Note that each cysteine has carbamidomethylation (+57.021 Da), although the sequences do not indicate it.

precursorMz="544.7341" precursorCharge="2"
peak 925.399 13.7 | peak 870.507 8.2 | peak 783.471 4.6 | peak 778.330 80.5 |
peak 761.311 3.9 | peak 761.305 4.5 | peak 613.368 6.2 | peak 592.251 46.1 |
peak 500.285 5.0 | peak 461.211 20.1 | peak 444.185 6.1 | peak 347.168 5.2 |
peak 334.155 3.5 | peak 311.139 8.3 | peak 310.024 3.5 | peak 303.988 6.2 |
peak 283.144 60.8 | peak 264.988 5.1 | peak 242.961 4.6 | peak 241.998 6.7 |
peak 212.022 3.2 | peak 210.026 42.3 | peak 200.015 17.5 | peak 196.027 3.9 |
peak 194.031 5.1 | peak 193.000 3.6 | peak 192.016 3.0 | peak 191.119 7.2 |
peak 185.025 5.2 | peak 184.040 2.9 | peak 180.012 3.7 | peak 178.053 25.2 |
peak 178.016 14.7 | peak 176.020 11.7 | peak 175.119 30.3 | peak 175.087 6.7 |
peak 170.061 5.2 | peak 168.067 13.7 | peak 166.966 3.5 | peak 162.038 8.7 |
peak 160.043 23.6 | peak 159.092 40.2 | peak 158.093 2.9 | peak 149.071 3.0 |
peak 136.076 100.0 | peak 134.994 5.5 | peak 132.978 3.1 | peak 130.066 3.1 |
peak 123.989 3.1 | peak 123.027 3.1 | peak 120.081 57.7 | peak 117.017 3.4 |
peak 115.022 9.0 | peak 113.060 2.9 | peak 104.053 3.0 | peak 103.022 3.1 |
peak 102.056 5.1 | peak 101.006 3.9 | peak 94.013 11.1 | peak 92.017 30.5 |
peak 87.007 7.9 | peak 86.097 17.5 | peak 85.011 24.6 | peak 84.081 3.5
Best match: YFWMNGDR [firm, 99%]
Calculated mass: 1087.4546 Da; Mass error: -0.8 ppm; Intensity explained: 54%; Bonds covered: 6 of 7; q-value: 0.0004; Protein: Clusterin (CLU, P10909); Taxon: Homo sapiens; Cleavage: one end was not made by the enzyme
Matched peaks: imm M = 104.05; imm F = 120.08; imm Y = 136.08; y1-NH3 = 158.09; imm W = 159.09; y1 = 175.12; a2 = 283.14; b2 = 311.14; int FW = 334.16; y3 = 347.17; y4-NH3 = 444.19; y4 = 461.21; y5 = 592.25; y6-NH3 = 761.31; y6 = 778.33; y7 = 925.40

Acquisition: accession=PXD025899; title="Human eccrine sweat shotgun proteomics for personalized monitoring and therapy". Sample from Homo sapiens. Sample details: material: eccrine sweat; clinical group: healthy. enzyme=trypsin. The instrument used was Q Exactive Plus. Multiply charged fragments may be listed at their singly charged m/z, since the data were charge-deconvoluted.